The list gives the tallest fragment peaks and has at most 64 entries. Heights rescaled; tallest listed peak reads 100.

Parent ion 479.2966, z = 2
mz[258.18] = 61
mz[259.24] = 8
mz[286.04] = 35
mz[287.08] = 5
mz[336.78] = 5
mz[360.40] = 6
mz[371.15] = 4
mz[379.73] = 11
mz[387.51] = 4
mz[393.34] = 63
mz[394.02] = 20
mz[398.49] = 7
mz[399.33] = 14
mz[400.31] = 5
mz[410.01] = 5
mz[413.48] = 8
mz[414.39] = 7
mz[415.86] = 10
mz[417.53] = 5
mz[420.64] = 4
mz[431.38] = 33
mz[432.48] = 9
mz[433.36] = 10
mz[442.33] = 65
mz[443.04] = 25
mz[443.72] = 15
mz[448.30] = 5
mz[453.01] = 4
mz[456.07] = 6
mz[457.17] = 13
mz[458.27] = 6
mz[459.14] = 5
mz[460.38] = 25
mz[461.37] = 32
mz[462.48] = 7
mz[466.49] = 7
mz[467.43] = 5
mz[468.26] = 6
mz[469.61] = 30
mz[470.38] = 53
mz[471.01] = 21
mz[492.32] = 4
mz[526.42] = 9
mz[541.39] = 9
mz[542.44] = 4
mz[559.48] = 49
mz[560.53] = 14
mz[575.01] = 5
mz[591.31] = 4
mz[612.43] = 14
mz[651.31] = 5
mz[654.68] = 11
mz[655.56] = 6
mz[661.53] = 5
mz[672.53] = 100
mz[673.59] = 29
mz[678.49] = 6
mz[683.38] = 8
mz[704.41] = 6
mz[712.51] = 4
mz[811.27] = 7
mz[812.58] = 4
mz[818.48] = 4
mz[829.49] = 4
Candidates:
1. [Carbamidomethyl]-DLLKANVK [leaning]
2. D[Carbamidomethyl]LLKANVK [doubtful]
The peaks do not settle the modification site.
Source protein: Malate dehydrogenase, cytoplasmic (Mdh1, P14152)
Species: Mus musculus
Measured neutral mass: 956.579 Da
Peak assignments, assuming the first: y3+ 360.40, y4+ 431.38, y5+ 559.48, y6+ 672.53, y6++ 336.78, y7++ 393.34, b3+ 399.33, b6+ 712.51, y5-H2O+ 541.39, a2+ 258.18, p-H2O++ 470.38, b3+ isotope 400.31, y4+ isotope 432.48, y5+ isotope 560.53, y6+ isotope 673.59

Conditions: Species: Mus musculus. Sample details: run type: fraction series; material: bone marrow-derived macrophage conditioned medium; medium: serum-free medium; time: 24 hours culture; extract: SDS-PAGE gel slices, in-gel trypsin digest. The enzyme used for digestion was trypsin. Instrument of acquisition: LTQ Orbitrap. Expect fragment mass errors of up to 0.5 m/z.